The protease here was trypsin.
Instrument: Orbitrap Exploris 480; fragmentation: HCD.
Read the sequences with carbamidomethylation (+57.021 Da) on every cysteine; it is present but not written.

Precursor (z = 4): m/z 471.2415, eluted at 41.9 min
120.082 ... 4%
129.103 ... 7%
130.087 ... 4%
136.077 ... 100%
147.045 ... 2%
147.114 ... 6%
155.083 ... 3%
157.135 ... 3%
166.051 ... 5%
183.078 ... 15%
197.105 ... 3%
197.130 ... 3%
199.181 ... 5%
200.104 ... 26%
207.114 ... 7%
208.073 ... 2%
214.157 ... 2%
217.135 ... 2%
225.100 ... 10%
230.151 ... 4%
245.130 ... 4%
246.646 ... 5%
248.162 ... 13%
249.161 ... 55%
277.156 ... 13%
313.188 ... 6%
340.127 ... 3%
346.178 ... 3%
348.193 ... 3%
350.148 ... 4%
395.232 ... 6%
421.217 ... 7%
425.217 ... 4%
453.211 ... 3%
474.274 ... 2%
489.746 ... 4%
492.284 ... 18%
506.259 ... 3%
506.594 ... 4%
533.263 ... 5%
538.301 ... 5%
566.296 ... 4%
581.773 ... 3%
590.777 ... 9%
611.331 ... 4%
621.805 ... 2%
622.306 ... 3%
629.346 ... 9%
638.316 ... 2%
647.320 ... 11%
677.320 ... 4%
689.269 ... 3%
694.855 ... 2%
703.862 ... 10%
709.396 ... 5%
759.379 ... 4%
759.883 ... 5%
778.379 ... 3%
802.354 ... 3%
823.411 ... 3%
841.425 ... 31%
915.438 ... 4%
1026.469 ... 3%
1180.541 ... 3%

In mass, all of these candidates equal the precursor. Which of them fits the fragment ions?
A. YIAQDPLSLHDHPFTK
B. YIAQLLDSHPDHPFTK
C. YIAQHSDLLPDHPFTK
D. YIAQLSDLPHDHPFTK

B: YIAQLLDSHPDHPFTK.

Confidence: secure, 99%
Peak identities: y1 = 147.114 | y2 = 248.162 | y3 = 395.232 | y4 = 492.284 | y4++ = 246.646 | y5 = 629.346 | y7 = 841.425 | y7++ = 421.217 | y8++ = 489.746 | y9++ = 533.263 | y10 = 1180.541 | y10++ = 590.777 | y11++ = 647.320 | y12++ = 703.862 | b2 = 277.156 | b3 = 348.193 | y1-H2O = 129.103 | y1-NH3 = 130.087 | y2-H2O = 230.151 | y4-H2O = 474.274 | y5-H2O = 611.331 | y7-H2O = 823.411 | y10-H2O++ = 581.773 | y11-H2O++ = 638.316 | y12-H2O++ = 694.855 | y13-NH3++ = 759.379 | a2 = 249.161 | internal-SH-CO = 197.105 | internal-AQ = 200.104 | internal-PF-CO = 217.135 | internal-SH = 225.100 | internal-PF = 245.130 | internal-IAQ = 313.188 | internal-DSH = 340.127 | internal-PFT = 346.178 | internal-HPD = 350.148 | internal-LDSH = 453.211 | F immonium = 120.082 | Y immonium = 136.077 | y13-NH3++ 13C = 759.883